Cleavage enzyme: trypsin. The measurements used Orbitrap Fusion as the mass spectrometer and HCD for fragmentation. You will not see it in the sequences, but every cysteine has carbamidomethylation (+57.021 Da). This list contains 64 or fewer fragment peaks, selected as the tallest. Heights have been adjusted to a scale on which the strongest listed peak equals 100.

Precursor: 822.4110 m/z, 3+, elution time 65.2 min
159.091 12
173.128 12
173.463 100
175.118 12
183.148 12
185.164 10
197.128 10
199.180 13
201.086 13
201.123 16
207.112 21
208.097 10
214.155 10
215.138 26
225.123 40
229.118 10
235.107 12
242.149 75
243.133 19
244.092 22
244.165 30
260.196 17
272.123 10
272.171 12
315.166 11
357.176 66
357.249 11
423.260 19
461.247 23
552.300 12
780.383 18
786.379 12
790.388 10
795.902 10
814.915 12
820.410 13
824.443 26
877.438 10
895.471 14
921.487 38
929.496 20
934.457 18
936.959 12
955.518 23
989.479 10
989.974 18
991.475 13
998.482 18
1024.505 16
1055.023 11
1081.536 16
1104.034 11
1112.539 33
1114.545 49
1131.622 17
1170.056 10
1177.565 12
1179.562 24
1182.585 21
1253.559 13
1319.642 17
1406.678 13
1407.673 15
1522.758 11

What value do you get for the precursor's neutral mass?
By the relation M = (m/z − 1.00728) × 3, M is 2464.211 Da.

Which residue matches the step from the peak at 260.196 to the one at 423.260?
It works out to 163.064, which fits tyrosine (Y) (residue mass 163.063).

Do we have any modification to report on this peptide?
None.

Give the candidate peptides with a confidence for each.
IQDIQNYALSHTADETLEYIK, 99%

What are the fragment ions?
* 214.155 = a2
* 225.123 = b2-17
* 242.149 = b2
* 260.196 = y2
* 357.176 = b3
* 423.260 = y3
* 552.300 = y4
* 795.902 = y14(2+)
* 877.438 = y15(2+)
* 895.471 = y7
* 934.457 = y16(2+)
* 989.479 = y17-18(2+)
* 989.974 = y17-17(2+)
* 998.482 = y17(2+)
* 1055.023 = y18(2+)
* 1081.536 = y9
* 1104.034 = y19-17(2+)
* 1112.539 = y19(2+)
* 1182.585 = y10
* 1319.642 = y11
* 1406.678 = y12
* 1407.673 = y12 13C

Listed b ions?
b2 and b3.

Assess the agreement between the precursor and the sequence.
The theoretical m/z is 822.4113, which gives an error of -0.4 ppm.

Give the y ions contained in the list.
y2, y3, y4, y7, y9, y10, y11, y12, y14, y15, y16, y17, y18 and y19.